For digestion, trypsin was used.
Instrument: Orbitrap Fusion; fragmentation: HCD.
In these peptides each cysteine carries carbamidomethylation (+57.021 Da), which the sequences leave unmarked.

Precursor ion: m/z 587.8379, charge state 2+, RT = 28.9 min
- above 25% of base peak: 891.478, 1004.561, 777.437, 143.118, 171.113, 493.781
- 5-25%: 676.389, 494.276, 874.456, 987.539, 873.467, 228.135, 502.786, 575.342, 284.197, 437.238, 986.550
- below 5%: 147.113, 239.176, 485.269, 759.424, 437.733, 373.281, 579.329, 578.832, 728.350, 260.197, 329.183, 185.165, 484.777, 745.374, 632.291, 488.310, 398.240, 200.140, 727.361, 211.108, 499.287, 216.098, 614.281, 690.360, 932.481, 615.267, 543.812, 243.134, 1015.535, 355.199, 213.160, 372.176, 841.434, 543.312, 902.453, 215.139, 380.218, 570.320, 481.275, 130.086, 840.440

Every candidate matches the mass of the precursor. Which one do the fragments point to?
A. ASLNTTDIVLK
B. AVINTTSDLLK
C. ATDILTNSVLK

B, that is, AVINTTSDLLK. Totals of matched b and y ions: 2 for A, 14 for B and 2 for C.

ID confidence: 99%
Explained peaks: 891.478 is y8; 1004.561 is y9; 777.437 is y7; 143.118 is a2; 171.113 is b2; 493.781 is y9-H2O^2; 676.389 is y6; 494.276 is y9-NH3^2; 874.456 is y8-NH3; 987.539 is y9-NH3; 873.467 is y8-H2O; 228.135 is internal IN; 502.786 is y9^2; 575.342 is y5; 284.197 is b3; 437.238 is y8-H2O^2; 986.550 is y9-H2O; 147.113 is y1; 759.424 is y7-H2O; 437.733 is y8-NH3^2; 373.281 is y3; 579.329 is p-NH3^2; 578.832 is p-H2O^2; 260.197 is y2; 329.183 is internal INT; 185.165 is internal VI-CO; 488.310 is y4; 398.240 is b4; 200.140 is internal IN-CO; 499.287 is b5; 216.098 is internal NT; 543.812 is y10-NH3^2; 213.160 is internal VI; 543.312 is y10-H2O^2; 380.218 is y7-H2O^2; 481.275 is b5-H2O; 130.086 is y1-NH3